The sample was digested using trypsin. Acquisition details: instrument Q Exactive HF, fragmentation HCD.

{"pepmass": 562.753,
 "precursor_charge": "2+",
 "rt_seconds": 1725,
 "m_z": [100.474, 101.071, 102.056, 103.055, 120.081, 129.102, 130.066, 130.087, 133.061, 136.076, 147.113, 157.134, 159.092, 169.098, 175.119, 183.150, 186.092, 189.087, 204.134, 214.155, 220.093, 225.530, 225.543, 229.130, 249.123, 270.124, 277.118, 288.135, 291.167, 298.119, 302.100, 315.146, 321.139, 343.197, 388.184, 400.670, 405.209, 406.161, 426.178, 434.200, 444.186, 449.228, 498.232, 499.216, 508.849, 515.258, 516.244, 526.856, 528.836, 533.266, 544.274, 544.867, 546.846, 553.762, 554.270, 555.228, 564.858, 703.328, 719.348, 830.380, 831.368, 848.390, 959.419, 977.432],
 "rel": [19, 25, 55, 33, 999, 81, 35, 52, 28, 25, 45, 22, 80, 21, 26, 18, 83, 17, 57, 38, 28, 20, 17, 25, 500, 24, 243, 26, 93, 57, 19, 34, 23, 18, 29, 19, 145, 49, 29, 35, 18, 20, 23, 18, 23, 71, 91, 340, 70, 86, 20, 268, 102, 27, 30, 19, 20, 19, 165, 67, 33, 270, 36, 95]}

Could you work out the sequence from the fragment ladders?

Precursor m/z 562.753, charge 2+, neutral mass 1123.491 Da.

Here is the y series, read from the C-terminus and starting from water plus a proton (19.018):
y1 147.113: +128.095 = K
y2 204.134: +57.021 = G
y3 291.167: +87.033 = S
y4 405.209: +114.042 = N
y5 533.266: +128.057 = Q
y6 719.348: +186.082 = W
y7 848.390: +129.042 = E
y8 977.432: +129.042 = E
From: last y ion; to: whole peptide (MH+); difference: 147.07 = F

The b ladder begins at 1.007 (a proton) and is read from the N-terminus:
b2 277.118: +276.111 = a gap that fits E + F (order open)
b3 406.161: +129.043 = E

FEEWQNSGK is the matched peptide, and its calculated mass is 1123.493 Da.

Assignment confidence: near certain
Assignments:
ion	m/z
immonium Q	101.071
immonium E	102.056
immonium F	120.081
y1-H2O	129.102
y1-NH3	130.087
y1	147.113
immonium W	159.092
y2	204.134
a2	249.123
b2	277.118
y3	291.167
int WQ	315.146
y4-NH3	388.184
y4	405.209
b3	406.161
int EWQ-H2O	426.178
int EWQ	444.186
y5-H2O	515.258
y5-NH3	516.244
y5	533.266
y6	719.348
y7-H2O	830.380
y7-NH3	831.368
y7	848.390
y8-H2O	959.419
y8	977.432